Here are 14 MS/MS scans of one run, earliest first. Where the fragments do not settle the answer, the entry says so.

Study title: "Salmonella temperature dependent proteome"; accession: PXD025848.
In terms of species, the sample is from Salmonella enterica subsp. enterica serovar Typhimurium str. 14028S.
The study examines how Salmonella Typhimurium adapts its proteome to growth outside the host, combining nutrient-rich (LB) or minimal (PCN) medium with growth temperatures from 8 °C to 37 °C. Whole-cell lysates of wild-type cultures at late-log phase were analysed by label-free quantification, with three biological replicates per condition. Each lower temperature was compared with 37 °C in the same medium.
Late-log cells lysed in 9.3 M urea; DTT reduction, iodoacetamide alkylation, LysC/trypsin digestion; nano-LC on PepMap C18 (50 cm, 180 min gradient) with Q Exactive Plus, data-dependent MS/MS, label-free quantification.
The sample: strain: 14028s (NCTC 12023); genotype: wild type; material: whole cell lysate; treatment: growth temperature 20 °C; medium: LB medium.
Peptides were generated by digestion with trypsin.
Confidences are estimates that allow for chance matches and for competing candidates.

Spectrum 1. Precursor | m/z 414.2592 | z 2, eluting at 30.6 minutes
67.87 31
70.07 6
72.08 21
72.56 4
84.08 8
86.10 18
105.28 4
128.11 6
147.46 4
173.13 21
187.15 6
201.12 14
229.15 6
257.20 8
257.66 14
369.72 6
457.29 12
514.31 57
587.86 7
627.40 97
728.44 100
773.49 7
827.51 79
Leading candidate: VTLGPKGR
How sure: 0.99
Modified residues: none
Elemental formula: C36H66N12O10
Precursor error: +1.6 ppm
Share of listed intensity explained: 84%
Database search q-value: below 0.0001
Neutral mass: 826.504 Da
Peak identities:
y7 728.44
y6 627.40
parent 827.51
y5 514.31
a2 173.13
Imm-V 72.08
Imm-L/I 86.10
b2 201.12
y5(2+) 257.66
y4 457.29
Imm-K-NH3 84.08
Imm-P 70.07
y4(2+) 229.15

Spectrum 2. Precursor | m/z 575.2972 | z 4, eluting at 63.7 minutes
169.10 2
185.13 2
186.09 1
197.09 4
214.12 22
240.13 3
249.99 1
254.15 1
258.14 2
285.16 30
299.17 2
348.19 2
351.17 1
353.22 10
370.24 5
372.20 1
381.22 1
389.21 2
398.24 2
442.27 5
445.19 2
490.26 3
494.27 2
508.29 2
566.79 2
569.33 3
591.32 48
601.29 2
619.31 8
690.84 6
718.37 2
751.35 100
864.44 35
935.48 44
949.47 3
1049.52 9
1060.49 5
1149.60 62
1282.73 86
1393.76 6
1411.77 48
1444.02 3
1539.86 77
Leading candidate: AALVDHDNIKSTDISVETNQK
How sure: 0.90
Modified residues: none
Elemental formula: C96H160N28O37
Precursor error: +4.2 ppm
Share of listed intensity explained: 4%
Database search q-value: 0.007
Neutral mass: 2297.160 Da
Peak identities:
y5 619.31
b13(2+) 690.84
y4 490.26
b9 949.47
y3 389.21
y5-H2O 601.29
y2-NH3 258.14
y6 718.37

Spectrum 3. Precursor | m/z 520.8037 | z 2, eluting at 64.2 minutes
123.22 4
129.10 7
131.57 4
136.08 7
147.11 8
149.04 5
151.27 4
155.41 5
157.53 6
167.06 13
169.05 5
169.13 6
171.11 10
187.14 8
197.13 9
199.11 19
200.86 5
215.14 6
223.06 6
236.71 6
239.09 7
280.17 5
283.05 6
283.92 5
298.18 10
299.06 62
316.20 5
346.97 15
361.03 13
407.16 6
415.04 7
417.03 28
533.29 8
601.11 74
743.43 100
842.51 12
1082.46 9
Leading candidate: TPVPLGVTEK
How sure: 0.90
Modified residues: none
Elemental formula: C47H81N11O15
Precursor error: +1.4 ppm
Share of listed intensity explained: 35%
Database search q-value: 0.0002
Neutral mass: 1039.593 Da
Peak identities:
y7 743.43
b2 199.11
y8 842.51
b3 298.18
a2 171.11
y1 147.11
y5 533.29
y1-H2O 129.10
b3-H2O 280.17

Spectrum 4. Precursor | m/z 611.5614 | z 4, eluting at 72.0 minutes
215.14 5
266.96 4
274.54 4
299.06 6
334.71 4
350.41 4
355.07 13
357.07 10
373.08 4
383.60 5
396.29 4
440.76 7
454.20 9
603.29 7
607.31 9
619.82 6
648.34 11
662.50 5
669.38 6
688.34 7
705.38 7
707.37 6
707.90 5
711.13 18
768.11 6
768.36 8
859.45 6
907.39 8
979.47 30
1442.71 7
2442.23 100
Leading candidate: KIRFPEHC(cam)GIGIKPC(cam)SEEGTK
How sure: 0.90
Modified residues: carbamidomethylation on C8 and carbamidomethylation on C15
Elemental formula: C105H171N31O32S2
Precursor error: +0.7 ppm
Share of listed intensity explained: 20%
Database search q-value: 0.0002
Neutral mass: 2442.216 Da
Peak identities:
b11(2+) 648.34
parent-NH3(4+) 607.31
y8(2+) 454.20
y8 907.39
y14(2+) 768.36
y13(2+) 688.34
y11(2+) 603.29
b10(2+) 619.82

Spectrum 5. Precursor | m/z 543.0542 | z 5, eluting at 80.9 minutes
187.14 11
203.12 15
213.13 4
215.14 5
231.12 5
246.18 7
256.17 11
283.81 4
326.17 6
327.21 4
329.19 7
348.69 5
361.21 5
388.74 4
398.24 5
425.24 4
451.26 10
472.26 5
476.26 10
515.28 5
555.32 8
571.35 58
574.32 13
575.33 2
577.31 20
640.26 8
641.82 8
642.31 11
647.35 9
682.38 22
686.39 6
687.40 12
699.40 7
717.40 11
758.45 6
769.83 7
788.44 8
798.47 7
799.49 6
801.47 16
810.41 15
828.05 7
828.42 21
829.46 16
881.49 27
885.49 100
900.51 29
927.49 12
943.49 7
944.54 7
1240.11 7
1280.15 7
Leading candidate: MVDALQFHEEHGDVC(cam)PAQWEKGK
How sure: 0.60
Neutral mass: 2710.235 Da
Peak identities:
y7-H2O 828.42
a2 203.12
y5 647.35
y8 943.49
y8(2+) 472.26
b2 231.12
Probable second peptide in the scan: ALAAALGQIEK, 2+, precursor 542.82. Ions: b3 256.17, b5 398.24, y5 574.32, y6 687.40, y9 900.51

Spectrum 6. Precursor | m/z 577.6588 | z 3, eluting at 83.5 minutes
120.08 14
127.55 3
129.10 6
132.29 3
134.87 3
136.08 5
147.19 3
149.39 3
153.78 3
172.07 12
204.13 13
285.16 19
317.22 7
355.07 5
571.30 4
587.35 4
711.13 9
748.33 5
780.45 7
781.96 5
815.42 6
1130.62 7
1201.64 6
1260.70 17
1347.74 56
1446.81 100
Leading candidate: NGLVSSVRGPGGGYLLGK
How sure: 0.90
Modified residues: none
Elemental formula: C76H127N23O23
Precursor error: +4.1 ppm
Share of listed intensity explained: 76%
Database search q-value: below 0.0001
Neutral mass: 1729.955 Da
Peak identities:
y15 1446.81
y14 1347.74
b3 285.16
y13 1260.70
y2 204.13
b2 172.07
y3 317.22
y16(2+) 780.45
y1-H2O 129.10
Imm-Y 136.08
y12(2+) 587.35

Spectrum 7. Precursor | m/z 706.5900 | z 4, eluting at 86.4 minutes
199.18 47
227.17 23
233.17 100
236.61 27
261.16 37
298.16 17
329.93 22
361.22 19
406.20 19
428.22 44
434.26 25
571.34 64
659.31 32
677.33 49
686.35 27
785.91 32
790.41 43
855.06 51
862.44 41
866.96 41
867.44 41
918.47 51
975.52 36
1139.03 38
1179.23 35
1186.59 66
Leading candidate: FIATNPDTHGRGFYPAC(cam)GALC(cam)AGIEK
How sure: 0.60
Neutral mass: 2822.331 Da
Peak identities:
a2 233.17
y9 918.47
y24(3+) 855.06
y6 677.33
y7 790.41
y21(2+) 1139.03
b2 261.16

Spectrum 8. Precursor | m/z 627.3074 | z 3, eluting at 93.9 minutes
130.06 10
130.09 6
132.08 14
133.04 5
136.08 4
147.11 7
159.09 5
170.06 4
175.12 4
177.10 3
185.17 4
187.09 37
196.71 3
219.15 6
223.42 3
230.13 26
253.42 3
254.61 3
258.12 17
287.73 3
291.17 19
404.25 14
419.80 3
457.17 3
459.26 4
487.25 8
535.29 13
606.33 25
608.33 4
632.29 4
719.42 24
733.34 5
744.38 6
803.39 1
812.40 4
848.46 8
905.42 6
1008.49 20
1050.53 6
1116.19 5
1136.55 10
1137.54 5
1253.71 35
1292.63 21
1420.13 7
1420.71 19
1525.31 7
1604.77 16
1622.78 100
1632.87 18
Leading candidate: AWSDKGVQC(cam)ELAMIGSK
How sure: 0.99
Modified residues: carbamidomethylation on C9
Elemental formula: C80H130N22O26S2
Precursor error: +1.9 ppm
Share of listed intensity explained: 62%
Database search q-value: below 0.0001
Neutral mass: 1878.900 Da
Peak identities:
y15 1622.78
a2 230.13
y6 606.33
y7 719.42
y12 1292.63
y9 1008.49
y13 1420.71
y3 291.17
b2 258.12
y15-H2O 1604.77
y4 404.25
y5 535.29
y10 1136.55
y8 848.46
y1 147.11
b7 744.38
y1-NH3 130.09
Imm-W 159.09
Imm-C(cam) 133.04
y15-NH3(2+) 803.39

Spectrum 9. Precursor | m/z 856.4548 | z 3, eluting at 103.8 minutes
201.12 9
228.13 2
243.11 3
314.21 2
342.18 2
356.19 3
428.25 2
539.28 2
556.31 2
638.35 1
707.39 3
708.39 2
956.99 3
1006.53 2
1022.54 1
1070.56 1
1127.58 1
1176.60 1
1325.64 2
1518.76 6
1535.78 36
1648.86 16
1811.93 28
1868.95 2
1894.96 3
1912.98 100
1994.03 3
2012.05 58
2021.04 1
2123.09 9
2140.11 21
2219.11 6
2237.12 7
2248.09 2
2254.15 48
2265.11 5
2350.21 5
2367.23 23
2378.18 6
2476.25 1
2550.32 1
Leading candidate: TVINQVTYLPISSEVTDVNRYR
How sure: 0.99
Modified residues: none
Elemental formula: C113H183N31O37
Precursor error: +1.3 ppm
Share of listed intensity explained: 94%
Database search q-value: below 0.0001
Neutral mass: 2566.343 Da
Peak identities:
y16 1912.98
y17 2012.05
y19 2254.15
y13 1535.78
y15 1811.93
y20 2367.23
y18 2140.11
y14 1648.86
b2 201.12
y18-NH3 2123.09
y19-NH3 2237.12
y13-NH3 1518.76
y20-NH3 2350.21
internal INQ 356.19
y5 707.39
internal NQ 243.11
y16-H2O 1894.96
y17-H2O 1994.03
y16(2+) 956.99
internal IN 228.13
b5 556.31
y17(2+) 1006.53
b3 314.21
b5-NH3 539.28
y11 1325.64
b4 428.25
internal NQV 342.18
y19(2+) 1127.58
y18(2+) 1070.56
y8 1022.54
b6-NH3 638.35

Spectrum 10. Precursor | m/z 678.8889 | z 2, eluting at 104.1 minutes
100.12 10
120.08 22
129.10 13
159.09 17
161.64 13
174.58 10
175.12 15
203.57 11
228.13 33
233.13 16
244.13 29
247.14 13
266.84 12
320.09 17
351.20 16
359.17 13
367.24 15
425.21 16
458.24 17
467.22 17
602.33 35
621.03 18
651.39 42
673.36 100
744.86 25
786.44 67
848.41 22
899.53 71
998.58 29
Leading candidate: AGVMVLIAGGDVVR
How sure: 0.99
Modified residues: none
Elemental formula: C59H105N17O17S
Precursor error: +2.8 ppm
Share of listed intensity explained: 52%
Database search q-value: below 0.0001
Neutral mass: 1355.763 Da
Peak identities:
y7 673.36
y9 899.53
y8 786.44
y6 602.33
b3 228.13
y10 998.58
b5 458.24
y1 175.12
b4 359.17

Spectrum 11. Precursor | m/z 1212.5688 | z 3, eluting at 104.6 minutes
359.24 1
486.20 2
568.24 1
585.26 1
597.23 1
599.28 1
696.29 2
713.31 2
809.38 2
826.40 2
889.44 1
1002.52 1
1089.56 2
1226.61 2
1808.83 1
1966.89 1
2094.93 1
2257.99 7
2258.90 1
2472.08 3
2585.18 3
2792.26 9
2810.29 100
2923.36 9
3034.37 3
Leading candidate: VQDQNQIPELNVYQC(cam)GTYQMHSLSEAQDIAR
How sure: 0.90
Modified residues: carbamidomethylation on C15
Elemental formula: C153H239N45O54S2
Precursor error: +1.8 ppm
Share of listed intensity explained: 93%
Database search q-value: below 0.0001
Neutral mass: 3634.685 Da
Peak identities:
y24 2810.29
y24-H2O 2792.26
y25 2923.36
y19 2257.99
b26 3034.37
b7 826.40
b7-NH3 809.38
b6 713.31
y10 1089.56
internal QDQN 486.20
b6-NH3 696.29
y11 1226.61
y8 889.44
y17 1966.89
b5 585.26
b5-NH3 568.24
y18 2094.93
y3 359.24
y9 1002.52

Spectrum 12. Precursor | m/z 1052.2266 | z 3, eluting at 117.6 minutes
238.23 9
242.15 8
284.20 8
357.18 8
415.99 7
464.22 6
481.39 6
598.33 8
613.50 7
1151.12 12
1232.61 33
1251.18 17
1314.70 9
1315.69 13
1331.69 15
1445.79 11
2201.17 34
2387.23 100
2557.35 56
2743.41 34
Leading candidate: VALQDAGLSVSDINDVILVGGQTRMPMVQK
How sure: 0.90
Modified residues: none
Elemental formula: C135H232N38O44S2
Precursor error: +1.7 ppm
Share of listed intensity explained: 78%
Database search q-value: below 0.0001
Neutral mass: 3153.658 Da
Peak identities:
y22 2387.23
y24 2557.35
y26 2743.41
y20 2201.17
y11 1232.61
y12 1331.69
y25(2+) 1314.70
internal LQ 242.15
internal LQD 357.18
b6 598.33
b3 284.20

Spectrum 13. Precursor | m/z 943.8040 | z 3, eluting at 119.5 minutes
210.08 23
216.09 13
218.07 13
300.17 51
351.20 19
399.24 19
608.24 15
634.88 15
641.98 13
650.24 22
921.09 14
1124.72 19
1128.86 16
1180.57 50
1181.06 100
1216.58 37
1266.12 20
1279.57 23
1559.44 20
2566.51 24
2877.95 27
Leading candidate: LWVAPPTRMDAAQLTEEGYYSVFGK
How sure: 0.60
Neutral mass: 2828.390 Da
Peak identities:
y21(2+) M+1 1181.06
b2 300.17
y21(2+) 1180.57
y3 351.20
b3 399.24

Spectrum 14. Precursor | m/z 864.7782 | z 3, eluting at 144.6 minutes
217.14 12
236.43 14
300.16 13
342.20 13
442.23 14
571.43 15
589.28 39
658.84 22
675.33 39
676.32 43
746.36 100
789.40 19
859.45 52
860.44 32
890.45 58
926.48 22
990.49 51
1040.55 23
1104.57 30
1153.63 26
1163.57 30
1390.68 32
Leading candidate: LDIATGETIEFAEVLMIANGEEVK
How sure: 0.90
Modified residues: none
Elemental formula: C114H186N26O40S
Precursor error: +3.4 ppm
Share of listed intensity explained: 43%
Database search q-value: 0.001
Neutral mass: 2591.313 Da
Peak identities:
y7 746.36
y8 859.45
y9 990.49
y6 675.33
b13 1390.68
b3 342.20
internal DIA 300.16